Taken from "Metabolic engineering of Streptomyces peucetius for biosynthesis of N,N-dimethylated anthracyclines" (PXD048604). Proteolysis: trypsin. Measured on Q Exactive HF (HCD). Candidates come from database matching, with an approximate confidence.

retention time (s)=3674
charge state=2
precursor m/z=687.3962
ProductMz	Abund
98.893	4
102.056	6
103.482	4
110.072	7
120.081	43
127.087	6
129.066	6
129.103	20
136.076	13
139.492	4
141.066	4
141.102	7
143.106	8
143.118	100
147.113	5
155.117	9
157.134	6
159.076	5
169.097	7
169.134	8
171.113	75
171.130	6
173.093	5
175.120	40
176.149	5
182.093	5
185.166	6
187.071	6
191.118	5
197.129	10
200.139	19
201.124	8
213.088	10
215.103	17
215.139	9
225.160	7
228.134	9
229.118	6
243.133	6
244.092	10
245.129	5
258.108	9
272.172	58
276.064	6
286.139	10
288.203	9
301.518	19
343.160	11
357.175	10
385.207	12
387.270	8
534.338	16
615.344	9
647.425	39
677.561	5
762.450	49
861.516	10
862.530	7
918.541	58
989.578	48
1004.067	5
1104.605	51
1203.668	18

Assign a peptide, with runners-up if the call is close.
{"AVVDAGVDIFVIR": "99%"}

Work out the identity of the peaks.
143.118 [a2+], 171.113 [b2+], 918.541 [y8+], 1104.605 [y10+], 762.450 [y6+], 989.578 [y9+], 120.081 [imm. F], 175.120 [y1+], 647.425 [y5+], 1203.668 [y11+], 215.103 [internal-VD], 534.338 [y4+], 385.207 [b4+], 343.160 [internal-VDAG], 286.139 [internal-VDA], 244.092 [internal-DAG], 861.516 [y7+], 228.134 [internal-AGV], 288.203 [y2+], 387.270 [y3+], 201.124 [internal-DI-CO], 129.066 [internal-AG], 187.071 [internal-DA], 229.118 [internal-DI], 159.076 [internal-DA-CO]

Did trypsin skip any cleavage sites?
No site was missed.